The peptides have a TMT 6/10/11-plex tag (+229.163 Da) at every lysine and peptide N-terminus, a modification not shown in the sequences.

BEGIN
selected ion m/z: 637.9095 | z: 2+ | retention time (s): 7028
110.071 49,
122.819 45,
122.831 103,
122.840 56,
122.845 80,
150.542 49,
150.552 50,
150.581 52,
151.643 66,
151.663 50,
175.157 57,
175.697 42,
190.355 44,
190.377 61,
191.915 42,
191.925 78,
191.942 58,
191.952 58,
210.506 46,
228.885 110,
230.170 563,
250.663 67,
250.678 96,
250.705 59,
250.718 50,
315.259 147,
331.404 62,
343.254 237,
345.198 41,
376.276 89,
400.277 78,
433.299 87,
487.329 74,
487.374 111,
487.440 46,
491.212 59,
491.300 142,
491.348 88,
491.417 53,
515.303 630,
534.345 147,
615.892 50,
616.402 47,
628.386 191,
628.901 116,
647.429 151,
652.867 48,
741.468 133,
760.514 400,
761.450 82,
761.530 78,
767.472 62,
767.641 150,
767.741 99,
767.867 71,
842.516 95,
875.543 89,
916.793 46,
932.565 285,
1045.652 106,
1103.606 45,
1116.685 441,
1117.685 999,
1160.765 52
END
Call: IGDILTGK
Match confidence: very strong
Mods: only the fixed ones
Molecular formula: C52[13C]8H105N11[15N]2O16
Precursor mass error: +2.6 ppm
Matched intensity: 43%
Bond coverage: 7 of 7
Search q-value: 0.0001
Residues whose order the peaks leave open: none
Identified fragments:
230.170,cleaved tag
315.259,a1
343.254,b1
376.276,y1
400.277,b2
433.299,y2
515.303,b3
534.345,y3
628.386,b4
628.901,precursor-H2O^2
647.429,y4
741.468,b5
760.514,y5
842.516,b6
875.543,y6
932.565,y7

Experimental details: Sampled organism(s): Lacticaseibacillus rhamnosus. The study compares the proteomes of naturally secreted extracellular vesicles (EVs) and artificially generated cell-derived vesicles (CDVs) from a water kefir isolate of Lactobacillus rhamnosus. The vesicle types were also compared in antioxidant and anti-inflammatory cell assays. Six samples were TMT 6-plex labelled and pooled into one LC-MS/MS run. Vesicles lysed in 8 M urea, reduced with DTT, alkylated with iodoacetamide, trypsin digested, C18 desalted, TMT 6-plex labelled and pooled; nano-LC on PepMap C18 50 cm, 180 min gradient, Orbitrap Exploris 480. The sample: strain: BS-Pro-8 (KCTC 15876BP); material: bacterial vesicles (extracellular vesicles and cell-derived vesicles, pooled); method: TMT 6-plex, nano-LC C18, Orbitrap Exploris 480; tmt channels: extracellular vesicles and cell-derived vesicles. The proteins were cleaved with trypsin. Which fragmentation method? HCD.